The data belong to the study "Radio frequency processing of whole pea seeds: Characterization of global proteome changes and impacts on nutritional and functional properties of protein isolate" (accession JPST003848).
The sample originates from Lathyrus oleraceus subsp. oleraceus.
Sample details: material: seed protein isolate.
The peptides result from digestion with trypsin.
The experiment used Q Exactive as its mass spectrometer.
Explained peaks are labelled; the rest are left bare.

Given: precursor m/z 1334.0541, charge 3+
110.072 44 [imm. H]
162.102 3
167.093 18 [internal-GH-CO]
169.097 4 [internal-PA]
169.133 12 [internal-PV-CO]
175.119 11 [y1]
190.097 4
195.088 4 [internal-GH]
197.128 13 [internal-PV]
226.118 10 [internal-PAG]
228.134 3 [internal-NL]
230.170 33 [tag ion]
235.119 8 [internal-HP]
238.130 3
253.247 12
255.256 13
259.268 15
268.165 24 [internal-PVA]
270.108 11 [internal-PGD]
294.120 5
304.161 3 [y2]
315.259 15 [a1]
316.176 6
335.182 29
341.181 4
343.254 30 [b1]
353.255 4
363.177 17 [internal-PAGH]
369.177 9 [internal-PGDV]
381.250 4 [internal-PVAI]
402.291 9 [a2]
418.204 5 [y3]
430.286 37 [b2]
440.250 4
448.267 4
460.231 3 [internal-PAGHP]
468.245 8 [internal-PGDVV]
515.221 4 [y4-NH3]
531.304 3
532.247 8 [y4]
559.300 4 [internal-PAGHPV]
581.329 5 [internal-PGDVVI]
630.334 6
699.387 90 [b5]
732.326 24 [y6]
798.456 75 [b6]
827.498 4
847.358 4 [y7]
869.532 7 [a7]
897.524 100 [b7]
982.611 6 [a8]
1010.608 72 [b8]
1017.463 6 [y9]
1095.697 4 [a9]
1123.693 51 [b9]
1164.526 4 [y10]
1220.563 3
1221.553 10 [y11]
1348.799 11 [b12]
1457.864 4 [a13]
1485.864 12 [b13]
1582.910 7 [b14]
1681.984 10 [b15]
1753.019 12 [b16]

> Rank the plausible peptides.
[TMT6plex]-LSPGDVVIIPAGHPVAITASSNLNLLGFGIN[Deamidated]AENNER, 0.98